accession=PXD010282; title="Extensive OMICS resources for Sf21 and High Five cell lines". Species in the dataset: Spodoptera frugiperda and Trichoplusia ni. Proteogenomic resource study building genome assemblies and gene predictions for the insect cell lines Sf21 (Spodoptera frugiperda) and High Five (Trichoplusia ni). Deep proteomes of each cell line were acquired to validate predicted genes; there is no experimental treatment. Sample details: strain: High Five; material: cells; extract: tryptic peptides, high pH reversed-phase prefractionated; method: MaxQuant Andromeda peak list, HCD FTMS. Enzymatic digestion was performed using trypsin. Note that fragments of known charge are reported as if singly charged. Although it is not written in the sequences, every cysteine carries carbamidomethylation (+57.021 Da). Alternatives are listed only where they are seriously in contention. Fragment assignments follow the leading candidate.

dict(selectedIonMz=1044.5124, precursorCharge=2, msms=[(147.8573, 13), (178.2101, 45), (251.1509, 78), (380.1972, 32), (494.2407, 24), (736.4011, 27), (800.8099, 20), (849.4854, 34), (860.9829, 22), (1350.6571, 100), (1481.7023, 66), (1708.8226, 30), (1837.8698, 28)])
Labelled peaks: y(6) at 736.40; y(7) +L at 849.49; y(12) at 1350.66; y(13) +M at 1481.70; y(15) +NL at 1708.82; y(16) +E at 1837.87; b(2) +LH at 251.15; b(3) +E at 380.20; b(4) +N at 494.24
Suggested sequence: LHENLMANNSDLPSYLTR
Reliability: 0.45
Close rivals: LHENLMANNSDLPSYITR, probability 0.45
Leucine and isoleucine cannot be told apart here.